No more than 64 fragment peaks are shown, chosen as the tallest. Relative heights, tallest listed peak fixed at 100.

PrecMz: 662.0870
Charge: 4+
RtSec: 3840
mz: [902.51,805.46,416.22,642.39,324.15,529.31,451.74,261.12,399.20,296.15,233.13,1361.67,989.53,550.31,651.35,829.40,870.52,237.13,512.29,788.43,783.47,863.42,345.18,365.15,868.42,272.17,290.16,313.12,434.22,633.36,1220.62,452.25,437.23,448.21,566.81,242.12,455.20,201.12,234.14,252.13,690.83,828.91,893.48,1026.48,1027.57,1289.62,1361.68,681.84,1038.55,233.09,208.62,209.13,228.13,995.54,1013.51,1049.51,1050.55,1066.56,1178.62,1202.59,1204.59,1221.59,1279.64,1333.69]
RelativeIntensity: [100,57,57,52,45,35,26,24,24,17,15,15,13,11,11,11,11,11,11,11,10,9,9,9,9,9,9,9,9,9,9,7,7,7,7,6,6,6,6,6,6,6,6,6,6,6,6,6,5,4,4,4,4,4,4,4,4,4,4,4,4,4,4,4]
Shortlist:
* HWILTHNFTAGTYNSPYIIPGSR (prob. 99%)
PTMs: none
Elemental formula: C123H177N33O33
Calculated monoisotopic mass: 2644.3187 Da
Error: +0.1 ppm
Cleavages seen: 12 of 22
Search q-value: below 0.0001
Order not shown by the fragments: H1-W2, T5-H6, F8-A10, G11-N14, P20-R23
Assigned peaks: y4 2+ at 208.62; int. PY at 261.12; a2 at 296.15; b2 at 324.15; int. YNS at 365.15; y4-NH3 at 399.20; y4 at 416.22; b3 at 437.23; b7 2+ at 451.74; y5-NH3 at 512.29; y5 at 529.31; b4 at 550.31; b5-H2O at 633.36; y6 at 642.39; b12-NH3 2+ at 681.84; b6 at 788.43; y7 at 805.46; b14 2+ at 828.91; b15-H2O 2+ at 863.42; y8 at 902.51; y9 at 989.53; b10-NH3 at 1204.59; b10 at 1221.59; b12-H2O at 1361.67

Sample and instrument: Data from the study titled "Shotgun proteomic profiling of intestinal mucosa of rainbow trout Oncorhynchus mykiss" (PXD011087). Sample: Oncorhynchus mykiss. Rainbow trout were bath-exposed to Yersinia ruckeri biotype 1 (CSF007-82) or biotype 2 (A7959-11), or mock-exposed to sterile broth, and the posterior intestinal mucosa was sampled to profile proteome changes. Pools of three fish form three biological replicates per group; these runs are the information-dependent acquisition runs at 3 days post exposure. Proteins were digested with trypsin. MS used: TripleTOF 5600.